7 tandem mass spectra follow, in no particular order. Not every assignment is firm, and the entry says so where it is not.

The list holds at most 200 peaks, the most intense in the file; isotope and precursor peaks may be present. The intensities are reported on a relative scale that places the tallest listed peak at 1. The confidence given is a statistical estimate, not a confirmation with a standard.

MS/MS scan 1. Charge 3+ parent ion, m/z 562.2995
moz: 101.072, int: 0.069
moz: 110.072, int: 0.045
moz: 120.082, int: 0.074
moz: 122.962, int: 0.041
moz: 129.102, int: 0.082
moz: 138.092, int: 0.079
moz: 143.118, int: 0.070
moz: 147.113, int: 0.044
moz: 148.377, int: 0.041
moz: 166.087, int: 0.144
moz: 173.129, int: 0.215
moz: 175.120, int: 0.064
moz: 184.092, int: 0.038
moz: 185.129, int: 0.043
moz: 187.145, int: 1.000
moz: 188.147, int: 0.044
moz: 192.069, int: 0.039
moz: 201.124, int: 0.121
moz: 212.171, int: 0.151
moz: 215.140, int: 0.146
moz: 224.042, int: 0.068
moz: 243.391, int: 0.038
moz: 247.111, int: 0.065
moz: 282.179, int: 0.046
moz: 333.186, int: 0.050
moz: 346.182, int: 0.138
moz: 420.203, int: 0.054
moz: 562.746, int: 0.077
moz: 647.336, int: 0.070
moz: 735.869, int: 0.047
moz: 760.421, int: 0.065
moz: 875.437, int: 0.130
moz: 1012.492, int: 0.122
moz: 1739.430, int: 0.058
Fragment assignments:
y1 +R: 175.120
y3 +AC[+71.0371]: 420.203
y5 +NL: 647.336
y6 +L: 760.421
y7 +D: 875.437
y8 +H: 1012.492
y12 2+: 735.869
b2 +TI: 215.140
a2: 187.145
LA internal: 185.129
VM[+15.9949] internal: 247.111
VM[+15.9949]V internal: 346.182
immonium H: 110.072
a2 iso1: 188.147
Candidate sequences:
#1 TIVM[+15.9949]VLHDLNLAC[+71.0371]R (prob. 90%)

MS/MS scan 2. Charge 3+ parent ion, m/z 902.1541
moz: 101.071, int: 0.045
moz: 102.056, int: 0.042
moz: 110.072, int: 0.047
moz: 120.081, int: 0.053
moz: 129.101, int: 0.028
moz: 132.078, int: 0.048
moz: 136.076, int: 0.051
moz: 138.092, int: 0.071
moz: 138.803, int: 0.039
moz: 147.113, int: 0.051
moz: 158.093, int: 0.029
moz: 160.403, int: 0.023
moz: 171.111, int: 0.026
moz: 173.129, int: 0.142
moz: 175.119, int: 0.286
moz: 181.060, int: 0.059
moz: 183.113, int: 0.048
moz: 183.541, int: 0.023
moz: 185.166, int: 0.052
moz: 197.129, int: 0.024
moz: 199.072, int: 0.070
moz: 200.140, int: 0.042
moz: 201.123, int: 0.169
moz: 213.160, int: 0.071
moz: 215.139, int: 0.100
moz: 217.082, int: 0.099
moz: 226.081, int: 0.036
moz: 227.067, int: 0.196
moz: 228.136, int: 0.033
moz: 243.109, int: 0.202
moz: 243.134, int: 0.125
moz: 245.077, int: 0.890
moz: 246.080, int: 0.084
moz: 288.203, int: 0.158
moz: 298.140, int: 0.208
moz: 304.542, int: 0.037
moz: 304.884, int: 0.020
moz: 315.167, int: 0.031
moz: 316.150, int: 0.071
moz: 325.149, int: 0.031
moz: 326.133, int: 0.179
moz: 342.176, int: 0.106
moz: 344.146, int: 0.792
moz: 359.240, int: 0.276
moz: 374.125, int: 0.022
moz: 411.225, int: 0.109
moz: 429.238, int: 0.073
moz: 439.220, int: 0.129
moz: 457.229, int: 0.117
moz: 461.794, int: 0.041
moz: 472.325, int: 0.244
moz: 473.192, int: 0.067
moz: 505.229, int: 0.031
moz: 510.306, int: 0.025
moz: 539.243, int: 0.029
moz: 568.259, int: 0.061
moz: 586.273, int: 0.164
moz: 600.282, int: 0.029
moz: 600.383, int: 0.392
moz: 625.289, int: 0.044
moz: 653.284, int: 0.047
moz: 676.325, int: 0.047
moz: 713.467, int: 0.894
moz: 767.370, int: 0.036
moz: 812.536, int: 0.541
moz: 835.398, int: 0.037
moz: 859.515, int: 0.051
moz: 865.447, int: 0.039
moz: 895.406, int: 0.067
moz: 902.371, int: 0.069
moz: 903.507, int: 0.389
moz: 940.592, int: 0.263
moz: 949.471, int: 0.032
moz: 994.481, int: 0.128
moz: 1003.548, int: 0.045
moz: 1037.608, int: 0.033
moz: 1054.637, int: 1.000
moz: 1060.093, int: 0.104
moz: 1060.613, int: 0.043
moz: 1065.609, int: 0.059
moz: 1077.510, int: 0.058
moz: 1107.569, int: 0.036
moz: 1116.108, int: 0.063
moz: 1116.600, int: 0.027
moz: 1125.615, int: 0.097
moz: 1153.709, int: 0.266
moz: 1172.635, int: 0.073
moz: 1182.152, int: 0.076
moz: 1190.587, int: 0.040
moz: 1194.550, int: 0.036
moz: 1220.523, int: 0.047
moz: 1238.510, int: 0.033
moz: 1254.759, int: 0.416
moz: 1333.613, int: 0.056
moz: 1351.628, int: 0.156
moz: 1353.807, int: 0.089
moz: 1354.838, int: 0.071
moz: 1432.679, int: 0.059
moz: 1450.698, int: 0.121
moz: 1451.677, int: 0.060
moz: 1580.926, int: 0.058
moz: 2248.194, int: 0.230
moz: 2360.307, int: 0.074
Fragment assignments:
y1 +R: 175.119
y2 +L: 288.203
y3 +A: 359.240
y4 +L: 472.325
y5 +Q: 600.383
y6 +L: 713.467
y7 +V: 812.536
y8 +Q: 940.592
y9 +N: 1054.637
y10 +V: 1153.709
y11 +T: 1254.759
y16 2+: 859.515
y18 2+ +NC[+71.0371]: 1003.548
y19 2+ +I: 1060.093
b2 +ED: 245.077
b3 +V: 344.146
b4 +I: 457.229
b5 +E: 586.273
b12: 1351.628
b12 2+: 676.325
b13 +V: 1450.698
y1-NH3: 158.093
y9-NH3: 1037.608
y20-NH3 2+: 1116.108
y21-NH3 2+: 1172.635
b2-H2O: 227.067
b3-H2O: 326.133
b4-H2O: 439.220
b5-H2O: 568.259
b12-H2O: 1333.613
b13-H2O: 1432.679
b14-H2O 2+: 767.370
a1: 102.056
a2: 217.082
a3: 316.150
a4: 429.238
GI internal: 171.111
VT-CO internal: 173.129
VT-H2O internal: 183.113
VI-CO internal: 185.166
IN-CO internal: 200.140
VT internal: 201.123
VI internal: 213.160
IE-CO internal: 215.139
IN internal: 228.136
NQ internal: 243.109
IE internal: 243.134
TVN internal: 315.167
VNQ internal: 342.176
INC[+71.0371]H internal: 539.243
immonium Q: 101.071
immonium H: 110.072
b2 iso1: 246.080
y20-NH3 2+ iso1: 1116.600
Candidate sequences:
#1 EDVIEINC[+71.0371]HGGIVTVNQVLQLALR (prob. 90%)

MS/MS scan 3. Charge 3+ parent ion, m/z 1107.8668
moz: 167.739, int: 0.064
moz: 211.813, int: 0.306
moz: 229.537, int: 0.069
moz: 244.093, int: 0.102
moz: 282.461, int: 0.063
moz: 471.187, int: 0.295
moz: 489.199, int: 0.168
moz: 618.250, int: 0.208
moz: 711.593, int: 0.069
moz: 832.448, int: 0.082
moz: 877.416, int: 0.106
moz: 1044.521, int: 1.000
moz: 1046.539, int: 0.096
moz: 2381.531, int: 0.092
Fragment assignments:
y7: 832.448
y9 +PD: 1044.521
b4: 489.199
b7 +FQI: 877.416
b4-H2O: 471.187
b5-H2O: 618.250
NE internal: 244.093
Candidate sequences:
#1 (-17.03)-QFETFQILNEKGEVVNEAAM(+15.99)PDLTDDQLK (prob. 60%)

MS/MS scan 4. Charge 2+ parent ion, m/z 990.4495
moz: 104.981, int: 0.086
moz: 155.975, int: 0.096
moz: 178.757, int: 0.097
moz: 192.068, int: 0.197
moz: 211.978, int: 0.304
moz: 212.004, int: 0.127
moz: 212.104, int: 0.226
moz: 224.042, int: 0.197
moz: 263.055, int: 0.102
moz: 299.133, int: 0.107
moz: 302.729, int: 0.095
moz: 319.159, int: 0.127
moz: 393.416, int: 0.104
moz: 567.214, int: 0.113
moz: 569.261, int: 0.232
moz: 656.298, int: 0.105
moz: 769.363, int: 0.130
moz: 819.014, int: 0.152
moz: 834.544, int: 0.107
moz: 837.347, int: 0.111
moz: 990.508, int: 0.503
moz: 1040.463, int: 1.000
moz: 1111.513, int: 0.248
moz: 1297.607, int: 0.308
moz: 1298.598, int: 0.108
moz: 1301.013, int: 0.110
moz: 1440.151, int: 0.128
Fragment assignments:
y3 +DGK: 319.159
y5 +YS: 569.261
y6 +S: 656.298
y7 +L: 769.363
y9 +PC[+71.0371]: 1040.463
y10 +A: 1111.513
y11 +W: 1297.607
b7-NH3: 567.214
NP internal: 212.104
Candidate sequences:
#1 GNPNSGGVWAPC[+71.0371]LSYSDGK (prob. 90%)

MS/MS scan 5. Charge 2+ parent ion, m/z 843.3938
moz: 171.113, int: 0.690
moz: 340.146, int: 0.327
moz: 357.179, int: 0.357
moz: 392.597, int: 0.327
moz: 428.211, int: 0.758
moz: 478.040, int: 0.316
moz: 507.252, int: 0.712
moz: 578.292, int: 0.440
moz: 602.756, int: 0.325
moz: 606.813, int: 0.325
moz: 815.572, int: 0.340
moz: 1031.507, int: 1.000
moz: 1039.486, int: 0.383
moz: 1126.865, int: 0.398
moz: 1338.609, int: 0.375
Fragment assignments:
y5: 507.252
y6 +A: 578.292
y10: 1039.486
b2 +VA: 171.113
Candidate sequences:
#1 VALSEM(+15.99)QDFAAGTSSR (prob. 90%)
Precursor mass error: +0.2 ppm

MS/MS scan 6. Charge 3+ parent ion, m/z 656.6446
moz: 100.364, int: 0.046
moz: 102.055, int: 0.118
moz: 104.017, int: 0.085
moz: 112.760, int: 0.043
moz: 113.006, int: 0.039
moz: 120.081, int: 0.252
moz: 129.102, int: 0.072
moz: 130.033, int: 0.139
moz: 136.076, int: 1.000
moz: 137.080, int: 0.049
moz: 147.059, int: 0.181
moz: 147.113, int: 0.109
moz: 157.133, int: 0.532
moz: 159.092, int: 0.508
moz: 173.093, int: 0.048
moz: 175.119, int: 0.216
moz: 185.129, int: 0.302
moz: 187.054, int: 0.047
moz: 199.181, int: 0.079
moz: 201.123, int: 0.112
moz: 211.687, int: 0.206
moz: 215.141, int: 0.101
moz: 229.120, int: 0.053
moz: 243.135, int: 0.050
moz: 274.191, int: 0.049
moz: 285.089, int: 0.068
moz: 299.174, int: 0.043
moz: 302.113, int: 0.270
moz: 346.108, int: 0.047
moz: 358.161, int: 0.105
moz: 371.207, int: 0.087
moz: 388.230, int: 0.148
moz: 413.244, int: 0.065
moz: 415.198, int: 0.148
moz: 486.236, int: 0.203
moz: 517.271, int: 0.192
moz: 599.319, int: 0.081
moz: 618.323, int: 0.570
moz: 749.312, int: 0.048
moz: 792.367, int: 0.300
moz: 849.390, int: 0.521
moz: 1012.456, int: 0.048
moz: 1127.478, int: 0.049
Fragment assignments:
y1 +R: 175.119
y2 +V: 274.191
y3 +N: 388.230
y4 +E: 517.271
y5 +T: 618.323
y6 +C[+71.0371]: 792.367
y7 +G: 849.390
y8 +Y: 1012.456
y9 +D: 1127.478
b2 +AL: 185.129
b3 +W: 371.207
b4 +D: 486.236
b5 +I: 599.319
a2: 157.133
DI-CO internal: 201.123
LE-CO internal: 215.141
DI internal: 229.120
LE internal: 243.135
WD internal: 302.113
LED internal: 358.161
LWD internal: 415.198
immonium E: 102.055
immonium Y: 136.076
immonium W: 159.092
immonium Y iso1: 137.080
Candidate sequences:
#1 ALWDILEDYGC[+71.0371]TENVR (prob. 90%)

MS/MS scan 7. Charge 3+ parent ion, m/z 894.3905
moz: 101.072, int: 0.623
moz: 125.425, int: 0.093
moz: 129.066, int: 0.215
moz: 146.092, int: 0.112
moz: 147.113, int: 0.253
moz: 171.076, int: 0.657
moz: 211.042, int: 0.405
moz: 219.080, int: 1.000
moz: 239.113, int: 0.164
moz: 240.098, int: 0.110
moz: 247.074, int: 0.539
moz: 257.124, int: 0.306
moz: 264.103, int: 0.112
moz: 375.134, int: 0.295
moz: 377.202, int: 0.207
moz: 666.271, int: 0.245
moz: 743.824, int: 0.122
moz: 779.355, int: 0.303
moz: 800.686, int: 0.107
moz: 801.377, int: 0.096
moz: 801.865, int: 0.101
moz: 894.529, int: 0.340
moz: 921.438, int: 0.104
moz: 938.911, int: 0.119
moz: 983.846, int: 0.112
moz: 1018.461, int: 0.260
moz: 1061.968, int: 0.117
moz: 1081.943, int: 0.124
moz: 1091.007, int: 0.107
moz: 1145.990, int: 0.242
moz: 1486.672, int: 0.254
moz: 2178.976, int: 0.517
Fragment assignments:
y1 +K: 147.113
y3 +TE: 377.202
y5 +C[+71.0371]D: 666.271
y6 +L: 779.355
y8 +AA: 921.438
y14: 1486.672
y15 2+ +D: 801.377
y17 2+ +FQ: 938.911
y21: 2178.976
b2 +DM: 247.074
b3 +Q: 375.134
y9-NH3: 1018.461
a2: 219.080
QQ internal: 257.124
immonium Q: 101.072
Candidate sequences:
#1 DMQQGSGTFQDTGGVHNAALC[+71.0371]DTEK (prob. 90%)

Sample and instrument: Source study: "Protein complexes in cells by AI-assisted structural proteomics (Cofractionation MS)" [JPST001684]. Origin (species): Bacillus subtilis subsp. subtilis str. 168. The proteins had been digested by trypsin. Instrument used: Q Exactive.